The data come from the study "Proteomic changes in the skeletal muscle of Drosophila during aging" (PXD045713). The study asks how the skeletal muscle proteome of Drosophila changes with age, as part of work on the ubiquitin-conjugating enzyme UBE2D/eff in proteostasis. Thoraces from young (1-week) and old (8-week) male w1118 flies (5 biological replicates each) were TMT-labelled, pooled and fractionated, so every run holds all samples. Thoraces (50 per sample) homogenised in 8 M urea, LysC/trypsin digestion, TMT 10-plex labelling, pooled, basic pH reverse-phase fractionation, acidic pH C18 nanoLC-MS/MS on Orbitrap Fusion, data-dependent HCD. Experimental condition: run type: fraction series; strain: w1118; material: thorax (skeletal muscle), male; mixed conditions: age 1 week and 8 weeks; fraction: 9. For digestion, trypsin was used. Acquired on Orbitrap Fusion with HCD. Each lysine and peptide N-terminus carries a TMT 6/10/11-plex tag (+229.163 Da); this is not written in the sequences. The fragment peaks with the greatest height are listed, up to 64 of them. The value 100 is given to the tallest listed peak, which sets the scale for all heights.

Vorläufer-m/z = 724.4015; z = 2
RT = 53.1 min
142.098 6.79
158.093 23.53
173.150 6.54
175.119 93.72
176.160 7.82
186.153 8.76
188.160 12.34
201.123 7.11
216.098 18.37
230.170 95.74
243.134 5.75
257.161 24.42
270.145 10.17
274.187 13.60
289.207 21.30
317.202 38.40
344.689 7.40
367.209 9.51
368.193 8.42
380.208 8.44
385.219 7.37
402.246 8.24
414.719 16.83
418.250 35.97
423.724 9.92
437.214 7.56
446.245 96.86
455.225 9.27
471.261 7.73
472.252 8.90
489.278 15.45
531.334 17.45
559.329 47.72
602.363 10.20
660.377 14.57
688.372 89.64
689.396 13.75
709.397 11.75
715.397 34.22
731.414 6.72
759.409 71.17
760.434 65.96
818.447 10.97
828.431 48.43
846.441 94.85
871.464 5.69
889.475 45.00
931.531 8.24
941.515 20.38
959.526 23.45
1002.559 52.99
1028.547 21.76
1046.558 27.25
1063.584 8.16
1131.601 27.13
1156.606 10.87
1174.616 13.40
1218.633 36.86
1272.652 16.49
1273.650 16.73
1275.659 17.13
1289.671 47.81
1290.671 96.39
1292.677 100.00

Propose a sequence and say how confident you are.
SEIEASLSQVR (99%)

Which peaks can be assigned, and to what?
* 446.245 = b2
* 230.170 = intact tag
* 846.441 = b6
* 175.119 = y1
* 688.372 = b4
* 759.409 = b5
* 760.434 = y7
* 1002.559 = y9
* 828.431 = b6-H2O
* 559.329 = b3
* 889.475 = y8
* 317.202 = b1
* 418.250 = a2
* 715.397 = prec-H2O++
* 1046.558 = b8
* 1131.601 = y10
* 257.161 = y2-NH3
* 158.093 = y1-NH3
* 959.526 = b7
* 1028.547 = b8-H2O
* 289.207 = a1
* 941.515 = b7-H2O
* 216.098 = int SQ
* 531.334 = a3
* 489.278 = y4
* 660.377 = a4
* 689.396 = y6
* 274.187 = y2
* 1174.616 = b9
* 818.447 = a6
* 1156.606 = b9-H2O
* 602.363 = y5
* 472.252 = y4-NH3
* 931.531 = a7
* 402.246 = y3
* 385.219 = y3-NH3
* 201.123 = int SL
* 731.414 = a5
* 243.134 = int EI
* 871.464 = y8-H2O